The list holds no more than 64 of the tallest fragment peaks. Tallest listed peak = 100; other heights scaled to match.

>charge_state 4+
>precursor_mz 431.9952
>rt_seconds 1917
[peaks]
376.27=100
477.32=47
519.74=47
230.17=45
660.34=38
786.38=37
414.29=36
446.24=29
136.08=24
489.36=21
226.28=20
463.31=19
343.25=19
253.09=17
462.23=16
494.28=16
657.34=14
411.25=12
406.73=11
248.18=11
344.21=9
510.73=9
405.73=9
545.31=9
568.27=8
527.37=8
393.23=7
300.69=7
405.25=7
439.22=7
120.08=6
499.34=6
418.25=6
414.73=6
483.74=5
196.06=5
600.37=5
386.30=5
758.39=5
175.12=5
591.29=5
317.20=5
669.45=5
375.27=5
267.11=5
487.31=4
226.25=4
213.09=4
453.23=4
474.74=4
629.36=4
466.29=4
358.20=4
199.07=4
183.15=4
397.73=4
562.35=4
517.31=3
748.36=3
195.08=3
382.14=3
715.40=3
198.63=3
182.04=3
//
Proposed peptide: [TMT6plex]-LALQEEPDHSK[TMT6plex]
How sure: 99%
Elemental formula: C70[13C]8H127N17[15N]2O24 | Theoretical neutral mass: 1723.9510 Da | Precursor mass error: +0.4 ppm | Bond coverage: 8 of 10 | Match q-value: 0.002 | Species: Homo sapiens | Order not fixed by the main ion series: Q4-E6
Matched peaks:
y(1): 376.27
y(2): 463.31
y(3): 600.37
y(3)^2: 300.69
y(4): 715.40
y(4)^2: 358.20
y(5)^2: 406.73
b(1): 343.25
b(2): 414.29
b(3): 527.37
y(5)-H2O^2: 397.73
y(8)-NH3^2: 591.29
a(2): 386.30
tag ion: 230.17

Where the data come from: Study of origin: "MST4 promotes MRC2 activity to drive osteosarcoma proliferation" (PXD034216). Sample from Homo sapiens. Cell pellets lysed in SDT buffer, FASP trypsin digestion, TMT 6-plex labelling, high-pH reverse-phase fractionation, nanoLC C18 separation, Orbitrap data-dependent top10 HCD acquisition in positive mode. Conditions of this sample: strain: SaOS-2; material: osteosarcoma cells; tmt mix: MST4 overexpression and empty vector control, three replicates each. The digestion used trypsin. Spectra were recorded on Orbitrap Fusion using HCD fragmentation.